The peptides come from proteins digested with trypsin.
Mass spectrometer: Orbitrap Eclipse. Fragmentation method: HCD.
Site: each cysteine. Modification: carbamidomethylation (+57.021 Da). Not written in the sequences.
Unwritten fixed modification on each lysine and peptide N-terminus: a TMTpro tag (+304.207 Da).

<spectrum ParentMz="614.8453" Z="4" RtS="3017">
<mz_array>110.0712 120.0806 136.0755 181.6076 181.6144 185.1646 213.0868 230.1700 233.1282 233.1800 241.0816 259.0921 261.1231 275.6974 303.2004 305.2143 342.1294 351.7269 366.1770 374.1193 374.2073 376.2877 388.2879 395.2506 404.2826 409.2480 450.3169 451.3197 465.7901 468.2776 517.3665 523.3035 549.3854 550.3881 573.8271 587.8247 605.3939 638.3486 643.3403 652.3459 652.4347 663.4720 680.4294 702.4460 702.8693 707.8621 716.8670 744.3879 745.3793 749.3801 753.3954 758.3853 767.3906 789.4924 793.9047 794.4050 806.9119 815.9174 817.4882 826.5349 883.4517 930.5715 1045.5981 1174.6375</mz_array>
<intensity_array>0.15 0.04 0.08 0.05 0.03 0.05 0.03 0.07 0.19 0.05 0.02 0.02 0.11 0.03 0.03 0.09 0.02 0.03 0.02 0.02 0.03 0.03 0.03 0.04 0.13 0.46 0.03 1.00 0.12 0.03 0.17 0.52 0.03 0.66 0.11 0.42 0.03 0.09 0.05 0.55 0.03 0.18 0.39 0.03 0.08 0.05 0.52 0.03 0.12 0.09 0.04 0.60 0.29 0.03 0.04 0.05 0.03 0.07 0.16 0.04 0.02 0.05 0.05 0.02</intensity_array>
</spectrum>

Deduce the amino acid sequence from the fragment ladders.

For precursor m/z 614.8453 and charge 4+: neutral mass 2455.352 Da.

Beginning at water plus a proton (19.018), read the y ions from the C-terminus:
y1 451.3197: +432.3019 = K(+304.21)
y2 550.3881: +99.0684 = V
y3 663.4720: +113.0839 = L/I
y4 826.5349: +163.0629 = Y
From the final y ion to the whole peptide (MH+): 1629.82 = a stretch of undetermined residues

b fragments, read from the N-terminus, starting with one proton (1.007):
b1 404.2826: +403.2753 = V with the terminal +304.21
b2 517.3665: +113.0839 = L/I
b3 680.4294: +163.0629 = Y
b4 817.4882: +137.0588 = H
b5 930.5715: +113.0833 = L/I
b6 1045.5981: +115.0266 = D
b7 1174.6375: +129.0394 = E

Across the two ladders, b 1174.6375 to the complement of y 826.5349: 456.19 = a stretch of undetermined residues

Result: VLYHLDE<456.19>YLVK, incomplete where a mass is shown. Each L may be isoleucine.

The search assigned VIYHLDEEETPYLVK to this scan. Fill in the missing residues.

The gap of 456.19 is EETP, calculated 456.186.
The whole peptide comes to 2455.350 Da, against 2455.352 measured.

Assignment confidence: 99%
What each peak is: 110.0712 imm H | 136.0755 imm Y | 233.1282 int. PY-28 | 241.0816 int. EE-18 | 259.0921 int. EE | 261.1231 int. PY | 275.6974 y2^2 | 305.2143 tag ion | 366.1770 int. HLD | 374.1193 int. DEE | 374.2073 int. PYL | 376.2877 a1 | 404.2826 b1 | 409.2480 b4^2 | 451.3197 y1 | 465.7901 b5^2 | 517.3665 b2 | 523.3035 b6^2 | 550.3881 y2 | 587.8247 b7^2 | 643.3403 b8-18^2 | 652.3459 b8^2 | 652.4347 a3 | 663.4720 y3 | 680.4294 b3 | 707.8621 b9-18^2 | 716.8670 b9^2 | 758.3853 b10-18^2 | 767.3906 b10^2 | 789.4924 a4 | 806.9119 b11-18^2 | 815.9174 b11^2 | 817.4882 b4 | 826.5349 y4 | 930.5715 b5 | 1045.5981 b6 | 1174.6375 b7